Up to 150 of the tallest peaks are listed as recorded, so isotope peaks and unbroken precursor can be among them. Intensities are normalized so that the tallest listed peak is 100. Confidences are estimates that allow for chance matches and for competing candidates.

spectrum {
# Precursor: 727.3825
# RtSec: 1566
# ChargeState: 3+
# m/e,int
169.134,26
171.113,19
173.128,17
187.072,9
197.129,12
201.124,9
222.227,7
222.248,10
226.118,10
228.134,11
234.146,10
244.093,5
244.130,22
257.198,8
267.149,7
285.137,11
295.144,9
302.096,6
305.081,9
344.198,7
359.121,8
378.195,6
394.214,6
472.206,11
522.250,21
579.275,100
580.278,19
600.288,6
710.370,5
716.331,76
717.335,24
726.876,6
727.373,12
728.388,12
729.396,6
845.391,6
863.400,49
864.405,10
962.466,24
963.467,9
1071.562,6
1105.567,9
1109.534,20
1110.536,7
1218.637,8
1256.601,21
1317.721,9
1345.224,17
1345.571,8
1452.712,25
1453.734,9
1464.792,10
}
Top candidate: LGGEDKKPVFFVFHGGSGSSK (secure, 99%)
Chemical formula: C100H150N26O29
Monoisotopic mass: 2179.1062 Da
Matched intensity: 82%
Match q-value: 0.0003
Observed mass: 2179.126 Da
Order not shown by the fragments: L1-G2, E4-D5, P8-V9, G16-S17, G18-S19, S20-K21
Marked peaks: 169.13 int(PV-CO) | 171.11 b2 | 187.07 int(GE) | 197.13 int(PV) | 228.13 b3 | 234.15 y2 | 244.09 int(GGE) | 244.13 int(DK) | 257.20 int(KK) | 267.15 int(FF-CO) | 295.14 int(FF) | 302.10 int(GED) | 344.20 int(PVF) | 359.12 int(GGED) | 378.20 y4 | 394.21 int(VFF) | 472.21 b5 | 522.25 y6 | 579.28 y7 | 580.28 y7 13C | 600.29 b6 | 710.37 b7-H2O | 716.33 y8 | 717.34 y8 13C | 727.37 parent^3 | 845.39 y9-H2O | 863.40 y9 | 864.41 y9 13C | 962.47 y10 | 963.47 y10 13C | 1071.56 b10 | 1109.53 y11 | 1110.54 y11 13C | 1218.64 b11 | 1256.60 y12 | 1317.72 b12 | 1452.71 y14 | 1464.79 b13

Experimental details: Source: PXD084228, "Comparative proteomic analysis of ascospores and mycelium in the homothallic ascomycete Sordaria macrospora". Sample: Sordaria macrospora. The study compares the proteomes of wild-type Sordaria macrospora sexual spores (ascospores) and vegetative mycelium to understand spore stress resistance. Three biological replicates per stage were analysed by label-free quantitative LC-MS after gel fractionation of each sample. The sample: genotype: wild type; medium: SWG medium. Digested with trypsin. Spectra were recorded on Q Exactive HF using HCD fragmentation.